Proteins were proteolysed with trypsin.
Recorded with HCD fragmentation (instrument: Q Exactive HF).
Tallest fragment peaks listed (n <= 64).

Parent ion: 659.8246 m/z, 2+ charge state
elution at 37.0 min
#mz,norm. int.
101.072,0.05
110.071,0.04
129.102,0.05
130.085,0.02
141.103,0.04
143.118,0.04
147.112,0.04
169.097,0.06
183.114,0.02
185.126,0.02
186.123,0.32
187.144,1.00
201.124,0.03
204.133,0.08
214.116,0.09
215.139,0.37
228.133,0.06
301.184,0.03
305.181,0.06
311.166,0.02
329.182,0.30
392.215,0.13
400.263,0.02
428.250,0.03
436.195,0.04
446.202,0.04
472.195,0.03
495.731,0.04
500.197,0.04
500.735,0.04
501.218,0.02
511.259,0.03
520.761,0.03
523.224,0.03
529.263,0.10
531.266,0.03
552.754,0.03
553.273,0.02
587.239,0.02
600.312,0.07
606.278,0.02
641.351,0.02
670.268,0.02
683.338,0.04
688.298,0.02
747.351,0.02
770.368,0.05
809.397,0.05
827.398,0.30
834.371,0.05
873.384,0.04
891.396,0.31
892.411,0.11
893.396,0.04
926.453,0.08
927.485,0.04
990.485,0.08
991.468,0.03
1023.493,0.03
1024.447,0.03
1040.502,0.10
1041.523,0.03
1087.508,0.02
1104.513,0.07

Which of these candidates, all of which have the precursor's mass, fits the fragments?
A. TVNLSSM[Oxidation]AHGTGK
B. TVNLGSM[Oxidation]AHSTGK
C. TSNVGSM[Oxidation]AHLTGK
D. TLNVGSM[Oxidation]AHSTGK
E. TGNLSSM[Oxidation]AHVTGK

Option D, TLNVGSM[Oxidation]AHSTGK.

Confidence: 99%
What each peak is: 110.071 imm(H), 129.102 y(1)-H2O, 130.085 y(1)-NH3, 147.112 y(1), 186.123 y(2)-H2O, 187.144 a(2), 204.133 y(2), 214.116 NV internal, 215.139 b(2), 228.133 LN internal, 301.184 a(3), 305.181 y(3), 311.166 b(3)-H2O, 329.182 b(3), 392.215 y(4), 428.250 b(4), 446.202 y(9)(2+), 495.731 y(10)(2+), 511.259 y(5)-H2O, 520.761 y(11)-CH4SO(2+), 529.263 y(5), 552.754 y(11)(2+), 600.312 y(6), 747.351 y(7), 827.398 y(9)-CH4SO, 834.371 y(8), 873.384 y(9)-H2O, 891.396 y(9), 990.485 y(10), 1104.513 y(11)